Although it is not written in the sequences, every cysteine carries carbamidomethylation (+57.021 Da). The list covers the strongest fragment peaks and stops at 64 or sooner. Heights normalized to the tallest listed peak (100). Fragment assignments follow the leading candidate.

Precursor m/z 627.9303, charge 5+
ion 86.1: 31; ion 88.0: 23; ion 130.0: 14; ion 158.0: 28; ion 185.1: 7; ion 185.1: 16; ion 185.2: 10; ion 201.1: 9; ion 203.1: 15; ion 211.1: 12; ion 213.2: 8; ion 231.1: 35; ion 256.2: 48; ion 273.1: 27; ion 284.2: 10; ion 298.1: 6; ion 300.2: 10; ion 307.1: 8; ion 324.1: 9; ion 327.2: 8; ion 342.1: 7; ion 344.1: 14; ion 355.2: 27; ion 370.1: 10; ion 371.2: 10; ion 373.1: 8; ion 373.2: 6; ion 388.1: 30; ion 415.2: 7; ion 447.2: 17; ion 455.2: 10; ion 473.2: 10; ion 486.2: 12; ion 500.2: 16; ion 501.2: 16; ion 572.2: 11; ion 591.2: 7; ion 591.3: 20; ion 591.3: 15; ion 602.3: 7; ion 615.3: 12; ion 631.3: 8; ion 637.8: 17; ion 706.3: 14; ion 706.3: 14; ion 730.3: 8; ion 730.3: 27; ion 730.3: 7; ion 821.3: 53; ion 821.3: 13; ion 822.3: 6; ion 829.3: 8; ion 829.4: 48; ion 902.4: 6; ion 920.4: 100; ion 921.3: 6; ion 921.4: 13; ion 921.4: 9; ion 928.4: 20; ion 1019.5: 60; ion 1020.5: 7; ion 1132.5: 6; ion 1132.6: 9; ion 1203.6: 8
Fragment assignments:
86.1	immonium L/I
88.0	y1²⁺
158.0	y1-NH3
256.2	b2-H2O
473.2	y4
500.2	y10²⁺
602.3	b5
615.3	y12²⁺
631.3	y6
829.4	b7
928.4	y9
Interpretation: SWQSLNLGDRDMGVSFIETALALSAARAR, probability 90%
Mods: none | Molecular formula: C135H219N41O43S | Intensity explained: 23% | Cleavages seen: 8 of 28 | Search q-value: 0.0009 | From protein: Isoform 3 of Dysbindin domain-containing protein 1 (DBNDD1, Q9H9R9-3) | Location: 20-48 | Observed mass: 3134.615 Da

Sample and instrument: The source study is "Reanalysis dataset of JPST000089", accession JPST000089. Sample species: Homo sapiens. Peptides were identified with three search engines combined by a search-engine-independent score at 1% false discovery rate. Runs appear to be repeated analyses of one cell line without experimental groups. Conditions of this sample: strain: TIG-120; material: dermal fibroblast cells. The digesting enzyme was trypsin. Acquisition instrument: TripleTOF 5600. Expect fragment mass errors of up to 0.5 m/z.